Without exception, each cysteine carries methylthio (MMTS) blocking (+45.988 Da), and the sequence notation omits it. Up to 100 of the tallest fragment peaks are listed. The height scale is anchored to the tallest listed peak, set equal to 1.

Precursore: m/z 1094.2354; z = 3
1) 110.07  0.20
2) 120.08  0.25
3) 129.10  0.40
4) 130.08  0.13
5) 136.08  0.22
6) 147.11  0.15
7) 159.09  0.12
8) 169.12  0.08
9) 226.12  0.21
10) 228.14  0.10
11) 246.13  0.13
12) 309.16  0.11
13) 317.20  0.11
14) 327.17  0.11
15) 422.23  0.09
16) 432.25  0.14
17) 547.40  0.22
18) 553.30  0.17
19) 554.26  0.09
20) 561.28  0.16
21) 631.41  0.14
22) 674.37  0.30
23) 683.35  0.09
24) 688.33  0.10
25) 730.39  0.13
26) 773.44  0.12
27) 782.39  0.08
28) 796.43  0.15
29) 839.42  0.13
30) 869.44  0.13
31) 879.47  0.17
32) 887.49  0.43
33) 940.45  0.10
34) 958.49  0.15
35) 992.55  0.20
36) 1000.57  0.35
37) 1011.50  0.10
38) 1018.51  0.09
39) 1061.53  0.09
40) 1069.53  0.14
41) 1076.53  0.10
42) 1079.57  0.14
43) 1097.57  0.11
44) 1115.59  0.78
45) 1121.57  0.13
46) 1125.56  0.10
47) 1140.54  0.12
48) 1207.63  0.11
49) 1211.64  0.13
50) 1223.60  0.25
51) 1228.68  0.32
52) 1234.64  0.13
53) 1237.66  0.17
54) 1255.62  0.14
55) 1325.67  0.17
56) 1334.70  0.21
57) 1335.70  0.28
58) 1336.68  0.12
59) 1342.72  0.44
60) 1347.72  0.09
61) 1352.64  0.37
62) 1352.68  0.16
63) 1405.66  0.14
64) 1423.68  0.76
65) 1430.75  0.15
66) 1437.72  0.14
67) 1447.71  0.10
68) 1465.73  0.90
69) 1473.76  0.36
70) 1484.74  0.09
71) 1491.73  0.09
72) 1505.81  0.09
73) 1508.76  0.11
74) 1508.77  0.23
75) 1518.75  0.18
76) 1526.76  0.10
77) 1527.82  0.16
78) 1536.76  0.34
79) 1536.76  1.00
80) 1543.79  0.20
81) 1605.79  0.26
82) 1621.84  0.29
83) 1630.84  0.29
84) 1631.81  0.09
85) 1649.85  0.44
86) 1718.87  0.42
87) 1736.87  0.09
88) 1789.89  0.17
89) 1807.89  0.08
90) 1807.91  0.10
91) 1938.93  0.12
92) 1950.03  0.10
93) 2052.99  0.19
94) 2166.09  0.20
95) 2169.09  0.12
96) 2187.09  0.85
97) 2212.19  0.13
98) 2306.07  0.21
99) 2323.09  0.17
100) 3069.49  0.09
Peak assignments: y1+ +K (147.11); y4+ +DAV (432.25); y5+ +E (561.28); y6+ +L (674.37); y7+ +V (773.44); y8+ +N (887.49); y9+ +L (1000.57); y10+ +N[Deamidated] (1115.59); y11+ +L (1228.68); y12+ +N (1342.72); y13+ +M (1473.76); y15+ +SA (1631.81); b7+ (796.43); b9+ +PV (992.55); b10+ +S (1079.57); b11+ +Q (1207.63); b12+ +E (1336.68); b13+ +E (1465.73); b14+ +A (1536.76); b15+ +L (1649.85); b16+ +S (1736.87); b17+ +A (1807.91); b18+ +M (1938.93); b19+ +N (2052.99); b20+ +L (2166.09); y10-H2O+ (1097.57); y11-NH3+ (1211.64); b13-H2O+ (1447.71); b14-H2O+ (1518.75); b16-H2O+ (1718.87); b17-H2O+ (1789.89); b19-NH3++ (1018.51); a14+ (1508.77); int PSVQDR (683.35)
Best match: LPSVQDRPVSQEEALSAMNLN[Deamidated]LNVLEDAVK (0.99)
Elemental formula: C140H234N38O50S
Monoisotopic mass: 3279.6657 Da
Matched intensity: 44%
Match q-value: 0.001

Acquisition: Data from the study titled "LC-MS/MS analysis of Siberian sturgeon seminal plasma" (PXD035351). The origin of the sample is Acipenser baerii. Proteomic characterisation of seminal plasma from mature male Siberian sturgeon after hormone-induced spermiation, combining gel-free LC-MS/MS with 2DE and blue native/SDS-PAGE. There are no experimental groups; six males were sampled and each sample was acquired over several MS1 scan ranges. The sample: material: seminal plasma; treatment: LH-RH injection. enzyme=trypsin. Data were collected on Orbitrap Exploris 480.